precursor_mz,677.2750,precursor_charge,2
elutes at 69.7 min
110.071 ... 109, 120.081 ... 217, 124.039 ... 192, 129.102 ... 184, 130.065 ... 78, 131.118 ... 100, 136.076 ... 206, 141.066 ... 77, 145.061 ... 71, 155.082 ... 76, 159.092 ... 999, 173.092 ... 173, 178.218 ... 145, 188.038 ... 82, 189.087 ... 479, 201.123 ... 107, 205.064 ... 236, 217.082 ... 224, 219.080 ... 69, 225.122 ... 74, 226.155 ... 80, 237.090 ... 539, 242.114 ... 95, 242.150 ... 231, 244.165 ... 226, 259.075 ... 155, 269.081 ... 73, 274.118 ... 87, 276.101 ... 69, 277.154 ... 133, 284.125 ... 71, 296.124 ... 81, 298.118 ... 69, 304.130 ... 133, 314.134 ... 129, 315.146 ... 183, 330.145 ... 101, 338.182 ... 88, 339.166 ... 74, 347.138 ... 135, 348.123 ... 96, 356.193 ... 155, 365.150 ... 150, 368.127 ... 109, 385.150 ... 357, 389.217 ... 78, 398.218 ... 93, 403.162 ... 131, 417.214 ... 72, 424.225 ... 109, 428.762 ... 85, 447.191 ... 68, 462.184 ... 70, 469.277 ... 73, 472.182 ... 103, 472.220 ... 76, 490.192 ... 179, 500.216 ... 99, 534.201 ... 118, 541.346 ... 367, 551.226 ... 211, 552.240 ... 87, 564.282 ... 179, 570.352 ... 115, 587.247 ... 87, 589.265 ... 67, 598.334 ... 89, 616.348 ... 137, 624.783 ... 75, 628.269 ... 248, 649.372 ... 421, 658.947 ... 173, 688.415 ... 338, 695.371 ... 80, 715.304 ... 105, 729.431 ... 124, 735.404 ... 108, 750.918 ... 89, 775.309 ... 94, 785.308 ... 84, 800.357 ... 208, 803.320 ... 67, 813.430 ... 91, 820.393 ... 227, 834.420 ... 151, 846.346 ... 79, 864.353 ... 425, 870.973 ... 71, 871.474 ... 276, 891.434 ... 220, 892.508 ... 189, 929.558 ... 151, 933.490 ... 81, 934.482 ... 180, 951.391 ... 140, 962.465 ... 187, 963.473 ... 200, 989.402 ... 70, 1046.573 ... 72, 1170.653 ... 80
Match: DTWSPSEWQM[+15.9949]A - 99%
PTMs: oxidation on M10
Molecular formula: C59H80N14O21S
Share of listed intensity explained: 39%
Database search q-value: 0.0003
Protein match: Heterogeneous nuclear ribonucleoprotein K (HNRNPK, P61978)
Organism: Homo sapiens
Peak identities:
159.092,imm W
237.090,y2
189.087,a2
864.353,y7
385.150,b3-H2O
628.269,int PSEWQ
217.082,b2
551.226,y4
800.357,y7-CH4SO
490.192,b4
173.092,y2-CH4SO
365.150,y3
951.391,y8
347.138,y3-H2O
403.162,b3
314.134,int PSE
534.201,y4-NH3
472.182,b4-H2O
500.216,int PSEW
348.123,y3-NH3
775.309,int PSEWQM[+15.9949]
587.247,b5
785.308,b7-H2O
296.124,int PSE-H2O
846.346,y7-H2O
472.220,int TWSP
462.184,int WQM[+15.9949]
989.402,b8
219.080,y2-H2O
803.320,b7

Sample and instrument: organism=Homo sapiens. The sample: extract: HLA-I bound peptides (immunoprecipitation). Proteolytic digestion was not part of the sample preparation. For these measurements the instrument was Orbitrap Fusion Lumos and fragmentation was done by HCD.